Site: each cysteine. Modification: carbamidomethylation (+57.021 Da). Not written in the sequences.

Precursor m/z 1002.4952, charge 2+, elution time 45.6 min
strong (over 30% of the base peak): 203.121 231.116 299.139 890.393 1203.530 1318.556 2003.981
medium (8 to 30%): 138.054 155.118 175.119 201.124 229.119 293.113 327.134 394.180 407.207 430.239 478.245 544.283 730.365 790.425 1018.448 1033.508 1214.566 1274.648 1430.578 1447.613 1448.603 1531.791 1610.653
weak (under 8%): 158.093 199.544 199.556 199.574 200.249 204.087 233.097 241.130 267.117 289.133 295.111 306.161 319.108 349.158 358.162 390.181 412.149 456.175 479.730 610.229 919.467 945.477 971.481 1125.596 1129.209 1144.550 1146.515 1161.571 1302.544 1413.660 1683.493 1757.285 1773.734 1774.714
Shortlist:
1. DLEDTRLQNEQAIATMR (0.99)
Mods: none
Elemental formula: C81H138N26O31S
Mass error: +0.8 ppm
Cleavages seen: 13 of 16
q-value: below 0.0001
Order taken from the database: D1-L2, T5-R6, Q11-A12
Fragment ions: [(158.093, "y1-NH3"), (175.119, "y1"), (201.124, "a2"), (229.119, "b2"), (289.133, "y2-NH3"), (306.161, "y2"), (358.162, "b3"), (390.181, "y3-NH3"), (407.207, "y3"), (478.245, "y4"), (790.425, "y7"), (919.467, "y8"), (971.481, "b8"), (1033.508, "y9"), (1144.550, "y10-NH3"), (1161.571, "y10"), (1214.566, "b10"), (1274.648, "y11"), (1413.660, "b12"), (1531.791, "y13"), (2003.981, "p")]

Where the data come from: Source species: Schistosoma mansoni. Recorded for this sample: material: esophageal fragment; time: adult, 45 days after mouse infection. Protein cleavage by trypsin.